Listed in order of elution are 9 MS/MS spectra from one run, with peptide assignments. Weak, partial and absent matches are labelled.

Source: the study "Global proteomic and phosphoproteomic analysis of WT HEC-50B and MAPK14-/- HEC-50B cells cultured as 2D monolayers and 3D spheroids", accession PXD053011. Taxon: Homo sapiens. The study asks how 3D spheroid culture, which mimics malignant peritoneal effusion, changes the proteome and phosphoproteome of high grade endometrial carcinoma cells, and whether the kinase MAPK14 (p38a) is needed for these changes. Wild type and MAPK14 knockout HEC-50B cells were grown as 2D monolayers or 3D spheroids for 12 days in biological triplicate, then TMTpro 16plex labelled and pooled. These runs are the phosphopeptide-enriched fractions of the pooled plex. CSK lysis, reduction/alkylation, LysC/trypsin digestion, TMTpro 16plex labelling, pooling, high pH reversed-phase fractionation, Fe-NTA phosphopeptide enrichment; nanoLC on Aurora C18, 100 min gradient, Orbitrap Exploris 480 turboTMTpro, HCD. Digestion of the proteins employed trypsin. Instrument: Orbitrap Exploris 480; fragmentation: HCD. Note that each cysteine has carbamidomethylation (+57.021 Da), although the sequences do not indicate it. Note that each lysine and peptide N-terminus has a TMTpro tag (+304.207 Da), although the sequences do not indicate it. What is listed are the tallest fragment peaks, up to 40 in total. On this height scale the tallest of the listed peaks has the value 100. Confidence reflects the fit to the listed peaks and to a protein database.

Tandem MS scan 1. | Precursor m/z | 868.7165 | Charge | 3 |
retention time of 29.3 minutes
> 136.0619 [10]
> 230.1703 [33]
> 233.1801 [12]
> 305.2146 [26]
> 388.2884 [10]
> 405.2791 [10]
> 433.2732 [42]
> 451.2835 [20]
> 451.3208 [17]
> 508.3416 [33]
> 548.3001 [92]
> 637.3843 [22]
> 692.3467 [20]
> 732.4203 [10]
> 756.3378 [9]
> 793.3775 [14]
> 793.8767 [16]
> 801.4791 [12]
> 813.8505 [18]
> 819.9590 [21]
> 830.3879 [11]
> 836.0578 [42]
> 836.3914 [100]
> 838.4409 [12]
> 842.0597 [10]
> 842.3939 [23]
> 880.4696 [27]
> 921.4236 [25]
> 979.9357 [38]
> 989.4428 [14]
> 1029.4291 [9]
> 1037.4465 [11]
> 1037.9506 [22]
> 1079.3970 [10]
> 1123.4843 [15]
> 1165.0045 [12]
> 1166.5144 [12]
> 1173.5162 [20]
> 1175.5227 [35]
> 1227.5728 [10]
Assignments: 451.3208 = y1 +K | 508.3416 = y2 +G | 637.3843 = y3 +E | 880.4696 = y5 +NE | 433.2732 = b1 +Q | 548.3001 = b2 +N(deam) | 1227.5728 = y8-H2O | 692.3467 = y9-H2O++ | 793.3775 = y11-H2O++ | 979.9357 = y15-H3PO4++ | 1037.4465 = y16-H3PO4++ | 756.3378 = b11-H3PO4++ | 813.8505 = b12-H3PO4++ | 405.2791 = a1 | 836.0578 = parent-H3PO4+++ | 305.2146 = cleaved tag | 793.8767 = y11-H2O++ 13C | 836.3914 = parent-H3PO4+++ 13C | 1037.9506 = y16-H3PO4++ 13C
Match: QN(deam)GS(ph)NDSDRYSDNEEGK
Confidence: likely
Precursor neutral mass: 2603.128 Da

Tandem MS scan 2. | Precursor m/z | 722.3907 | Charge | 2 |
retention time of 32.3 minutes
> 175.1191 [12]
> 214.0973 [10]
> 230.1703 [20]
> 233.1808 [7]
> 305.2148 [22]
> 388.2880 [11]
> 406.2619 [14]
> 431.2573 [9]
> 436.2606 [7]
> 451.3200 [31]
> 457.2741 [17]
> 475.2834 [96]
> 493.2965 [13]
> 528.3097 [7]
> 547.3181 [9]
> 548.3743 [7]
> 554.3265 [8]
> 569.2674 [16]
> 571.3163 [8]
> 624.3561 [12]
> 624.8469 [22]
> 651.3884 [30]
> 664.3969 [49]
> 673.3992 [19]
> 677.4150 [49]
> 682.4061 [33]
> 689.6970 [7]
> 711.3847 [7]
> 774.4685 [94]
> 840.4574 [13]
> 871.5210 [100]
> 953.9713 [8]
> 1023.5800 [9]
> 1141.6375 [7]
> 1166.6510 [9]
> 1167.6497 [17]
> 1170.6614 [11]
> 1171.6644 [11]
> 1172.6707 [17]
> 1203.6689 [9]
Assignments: 451.3200 = y1 +K | 677.4150 = y3 +PE | 774.4685 = y4 +P | 871.5210 = y5 +P | 436.2606 = y5++ | 406.2619 = b1 +T | 475.2834 = b2-H3PO4 | 673.3992 = parent-H3PO4++ | 305.2148 = cleaved tag
Match: TS(ph)PPPEK
Confidence: near certain
Calculated mass: 1442.7667 Da
Precursor neutral mass: 1442.767 Da
Order taken from the database: P5-E6

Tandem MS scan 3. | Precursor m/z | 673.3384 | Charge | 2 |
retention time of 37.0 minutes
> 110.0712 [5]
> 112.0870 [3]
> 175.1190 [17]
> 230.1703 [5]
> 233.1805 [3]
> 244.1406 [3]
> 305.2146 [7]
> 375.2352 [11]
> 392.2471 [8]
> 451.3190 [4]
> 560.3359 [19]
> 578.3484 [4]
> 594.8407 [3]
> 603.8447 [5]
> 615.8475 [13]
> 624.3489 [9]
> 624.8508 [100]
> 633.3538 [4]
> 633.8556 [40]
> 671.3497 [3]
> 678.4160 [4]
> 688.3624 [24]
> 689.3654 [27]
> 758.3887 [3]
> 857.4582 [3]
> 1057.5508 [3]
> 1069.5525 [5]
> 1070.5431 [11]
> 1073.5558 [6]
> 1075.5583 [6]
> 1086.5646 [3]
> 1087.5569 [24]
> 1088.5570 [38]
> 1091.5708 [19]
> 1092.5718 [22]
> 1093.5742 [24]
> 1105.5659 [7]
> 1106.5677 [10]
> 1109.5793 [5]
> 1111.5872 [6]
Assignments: 175.1190 = y1 +R | 375.2352 = y3 +SL | 688.3624 = y6 +PSE | 392.2471 = b1 +S | 560.3359 = b3-H3PO4 | 624.3489 = parent-H3PO4++ | 112.0870 = R-NH3 immonium | 305.2146 = cleaved tag
Match: SVS(ph)PSESLR
Confidence: near certain
Calculated mass: 1344.6611 Da
Precursor neutral mass: 1344.662 Da
Order taken from the database: V2-S3, P4-E6, S7-L8

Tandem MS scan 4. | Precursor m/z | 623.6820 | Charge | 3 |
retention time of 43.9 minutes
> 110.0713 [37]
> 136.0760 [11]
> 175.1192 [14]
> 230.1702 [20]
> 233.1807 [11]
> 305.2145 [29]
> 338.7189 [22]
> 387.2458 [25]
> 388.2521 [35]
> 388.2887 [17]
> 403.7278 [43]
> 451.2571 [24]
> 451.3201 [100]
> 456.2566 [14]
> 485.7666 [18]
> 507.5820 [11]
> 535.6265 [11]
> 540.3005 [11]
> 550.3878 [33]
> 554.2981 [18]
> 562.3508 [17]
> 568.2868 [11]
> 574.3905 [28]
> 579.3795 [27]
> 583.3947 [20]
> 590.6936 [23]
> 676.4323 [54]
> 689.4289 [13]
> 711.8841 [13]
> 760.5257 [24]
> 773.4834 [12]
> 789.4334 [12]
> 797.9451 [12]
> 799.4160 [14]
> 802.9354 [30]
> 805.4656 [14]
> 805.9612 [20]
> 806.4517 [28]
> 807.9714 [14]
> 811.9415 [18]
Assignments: 451.3201 = y1 +K | 550.3878 = y2 +V | 689.4289 = b3 +LRD | 451.2571 = b5++ +PD | 485.7666 = b6-H3PO4++ | 554.2981 = b7-H3PO4++ | 590.6936 = parent-H3PO4+++ | 110.0713 = H immonium | 305.2145 = cleaved tag
Match: LRDPDS(ph)HIVK at M+1
Confidence: near certain
Calculated mass: 1867.0214 Da
Precursor neutral mass: 1868.024 Da (M+1 peak)
Order taken from the database: L1-D3, P4-D5, S6-I8

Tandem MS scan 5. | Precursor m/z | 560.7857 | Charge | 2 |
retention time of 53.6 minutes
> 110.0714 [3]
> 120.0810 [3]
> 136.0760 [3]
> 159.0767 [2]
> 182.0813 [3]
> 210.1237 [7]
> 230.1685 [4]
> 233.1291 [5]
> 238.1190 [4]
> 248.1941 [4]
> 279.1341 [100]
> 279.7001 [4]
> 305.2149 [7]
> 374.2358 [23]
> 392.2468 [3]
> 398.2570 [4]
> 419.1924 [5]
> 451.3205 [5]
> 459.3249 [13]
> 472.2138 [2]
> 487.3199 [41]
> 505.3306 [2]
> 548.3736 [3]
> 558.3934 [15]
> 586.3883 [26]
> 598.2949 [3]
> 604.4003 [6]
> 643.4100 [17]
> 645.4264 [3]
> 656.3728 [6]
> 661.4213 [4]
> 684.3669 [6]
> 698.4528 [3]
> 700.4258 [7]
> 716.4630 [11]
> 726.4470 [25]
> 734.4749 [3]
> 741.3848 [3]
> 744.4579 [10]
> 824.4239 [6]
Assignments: 182.0813 = y1 +Y | 279.1341 = y2 +P | 472.2138 = b1 +S(ph) | 684.3669 = b3 +LV | 741.3848 = b4 +G | 419.1924 = y4-H2O | 487.3199 = b2-H3PO4 | 586.3883 = b3-H3PO4 | 643.4100 = b4-H3PO4 | 744.4579 = b5-H3PO4 | 824.4239 = b5-H2O | 656.3728 = a3 | 159.0767 = internal-GT | 136.0760 = Y immonium | 305.2149 = cleaved tag
Match: S(ph)LVGTPY
Confidence: near certain
Calculated mass: 1119.5538 Da
Precursor neutral mass: 1119.557 Da
Order taken from the database: L2-V3

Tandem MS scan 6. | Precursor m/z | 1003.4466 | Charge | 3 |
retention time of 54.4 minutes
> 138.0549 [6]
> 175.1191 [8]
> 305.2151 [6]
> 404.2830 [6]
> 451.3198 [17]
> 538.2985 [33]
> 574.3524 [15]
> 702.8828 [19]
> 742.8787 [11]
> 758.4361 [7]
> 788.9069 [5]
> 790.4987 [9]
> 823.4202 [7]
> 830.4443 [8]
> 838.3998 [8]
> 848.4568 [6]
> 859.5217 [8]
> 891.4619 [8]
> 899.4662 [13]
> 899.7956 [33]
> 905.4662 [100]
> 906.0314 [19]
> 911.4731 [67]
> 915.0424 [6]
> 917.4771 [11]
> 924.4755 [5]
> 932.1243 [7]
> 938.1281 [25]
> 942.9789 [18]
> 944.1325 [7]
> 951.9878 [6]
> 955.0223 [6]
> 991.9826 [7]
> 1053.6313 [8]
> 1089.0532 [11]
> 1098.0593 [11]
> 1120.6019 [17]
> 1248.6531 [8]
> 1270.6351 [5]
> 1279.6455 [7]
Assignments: 175.1191 = y1 +R | 538.2985 = y4 +YIS | 823.4202 = y7 +VAD | 924.4755 = y8 +T | 1120.6019 = y10 +PV | 1248.6531 = y11 +Q | 702.8828 = y12++ +R | 788.9069 = y14++ +GD | 991.9826 = y18-H3PO4++ | 830.4443 = b5-H3PO4 | 305.2151 = cleaved tag
Match: GNRT(ph)DGS(ph)IS(ph)GDRQPVTVADYISR
Confidence: likely
Precursor neutral mass: 3007.318 Da

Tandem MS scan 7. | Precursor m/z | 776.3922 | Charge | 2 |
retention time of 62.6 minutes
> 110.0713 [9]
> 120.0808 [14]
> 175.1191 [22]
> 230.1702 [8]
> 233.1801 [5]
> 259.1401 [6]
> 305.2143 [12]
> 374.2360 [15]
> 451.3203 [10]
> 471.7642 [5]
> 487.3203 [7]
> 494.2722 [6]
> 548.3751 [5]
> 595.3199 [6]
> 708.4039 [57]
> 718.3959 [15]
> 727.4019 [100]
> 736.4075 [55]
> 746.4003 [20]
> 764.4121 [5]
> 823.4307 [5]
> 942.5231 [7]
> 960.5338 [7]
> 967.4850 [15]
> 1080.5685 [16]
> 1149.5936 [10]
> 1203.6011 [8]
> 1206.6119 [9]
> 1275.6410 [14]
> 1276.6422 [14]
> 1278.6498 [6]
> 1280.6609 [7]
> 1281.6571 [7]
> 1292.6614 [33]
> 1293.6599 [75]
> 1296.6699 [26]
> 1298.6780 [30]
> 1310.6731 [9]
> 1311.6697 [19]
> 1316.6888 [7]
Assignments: 175.1191 = y1 +R | 494.2722 = y4 +FAT | 595.3199 = y5 +T | 708.4039 = y6 +L | 823.4307 = y7 +D | 967.4850 = y9 +GS | 1080.5685 = y10 +L | 259.1401 = y2-NH3 | 487.3203 = b2-H3PO4 | 746.4003 = b5-H3PO4 | 960.5338 = b7-H3PO4 | 727.4019 = parent-H3PO4++ | 120.0808 = F immonium | 305.2143 = cleaved tag
Match: S(ph)LGSDLTFATR
Confidence: near certain
Calculated mass: 1550.7666 Da
Precursor neutral mass: 1550.770 Da
Order taken from the database: G3-S4, F8-T10

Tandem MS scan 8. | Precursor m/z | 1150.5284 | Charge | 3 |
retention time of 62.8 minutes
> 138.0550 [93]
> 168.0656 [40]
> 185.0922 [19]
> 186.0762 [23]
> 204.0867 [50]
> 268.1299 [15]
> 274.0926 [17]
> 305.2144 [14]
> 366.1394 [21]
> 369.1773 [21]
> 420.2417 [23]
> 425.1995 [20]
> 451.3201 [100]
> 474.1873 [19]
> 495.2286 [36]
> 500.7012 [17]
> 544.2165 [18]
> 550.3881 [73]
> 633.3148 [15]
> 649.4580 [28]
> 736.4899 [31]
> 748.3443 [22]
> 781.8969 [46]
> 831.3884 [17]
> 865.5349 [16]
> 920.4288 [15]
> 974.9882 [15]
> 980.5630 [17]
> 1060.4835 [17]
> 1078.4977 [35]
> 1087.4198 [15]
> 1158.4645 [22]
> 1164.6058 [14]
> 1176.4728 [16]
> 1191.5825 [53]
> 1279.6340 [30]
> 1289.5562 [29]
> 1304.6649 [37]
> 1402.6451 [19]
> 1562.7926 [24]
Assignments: 451.3201 = y1 +K | 550.3881 = y2 +V | 649.4580 = y3 +V | 736.4899 = y4 +S | 865.5349 = y5 +E | 980.5630 = y6 +D | 420.2417 = b1 +D | 1176.4728 = b9 | 1289.5562 = b10 +I | 1402.6451 = b11 +I | 1164.6058 = y8-H3PO4 | 1279.6340 = y9-H3PO4 | 1562.7926 = y12-H3PO4 | 781.8969 = y12-H3PO4++ | 974.9882 = y16-H3PO4++ | 633.3148 = b4-H3PO4 | 748.3443 = b5-H3PO4 | 920.4288 = b7-H3PO4 | 1087.4198 = b8-H2O | 1078.4977 = b9-H3PO4 | 1158.4645 = b9-H2O | 1191.5825 = b10-H3PO4 | 1304.6649 = b11-H3PO4 | 185.0922 = internal-PS | 305.2144 = cleaved tag
Match: DSGS(ph)DTASAIIPSTTPSVDS(ph)DDESVVK at M+1
Confidence: likely
Other possibilities: DS(ph)GSDTASAIIPSTTPSVDS(ph)DDESVVK at M+1 (long shot)
Too few site-determining ions to place the modification firmly.
Precursor neutral mass: 3448.563 Da (M+1 peak)

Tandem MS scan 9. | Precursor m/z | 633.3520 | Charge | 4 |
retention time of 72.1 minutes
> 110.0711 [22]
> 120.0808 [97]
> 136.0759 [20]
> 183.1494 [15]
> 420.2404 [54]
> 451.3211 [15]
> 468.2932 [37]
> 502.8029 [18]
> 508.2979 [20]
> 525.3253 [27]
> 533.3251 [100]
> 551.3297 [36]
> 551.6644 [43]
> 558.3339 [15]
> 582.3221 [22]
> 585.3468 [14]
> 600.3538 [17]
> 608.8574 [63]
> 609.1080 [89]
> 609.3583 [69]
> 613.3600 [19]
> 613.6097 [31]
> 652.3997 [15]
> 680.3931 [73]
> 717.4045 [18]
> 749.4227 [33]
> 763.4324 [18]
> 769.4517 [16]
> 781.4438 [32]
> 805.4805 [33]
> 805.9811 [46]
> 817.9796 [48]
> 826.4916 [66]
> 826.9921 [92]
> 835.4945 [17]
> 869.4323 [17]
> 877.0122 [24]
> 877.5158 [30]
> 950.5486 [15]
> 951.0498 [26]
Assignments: 525.3253 = y4 | 468.2932 = y8++ | 420.2404 = b1 +D | 533.3251 = b2 +L | 680.3931 = b3 +F | 781.4438 = b4 +T | 508.2979 = y4-NH3 | 502.8029 = y9-H3PO4++ | 551.3297 = y10-H3PO4++ | 826.4916 = y15-H3PO4++ | 877.0122 = y16-H3PO4++ | 950.5486 = y17-H3PO4++ | 763.4324 = b4-H2O | 749.4227 = b11-H3PO4++ | 652.3997 = a3 | 608.8574 = parent-H3PO4++++ | 120.0808 = F immonium | 609.1080 = parent-H3PO4++++ 13C | 609.3583 = parent-H3PO4++++ 13C2 | 826.9921 = y15-H3PO4++ 13C | 877.5158 = y16-H3PO4++ 13C | 951.0498 = y17-H3PO4++ 13C
Match: DLFTPLSRPPS(ph)PLSLPRPR
Confidence: likely
Other possibilities: DLFTPLS(ph)RPPSPLSLPRPR (long shot)
Too few site-determining ions to place the modification firmly.
Precursor neutral mass: 2529.379 Da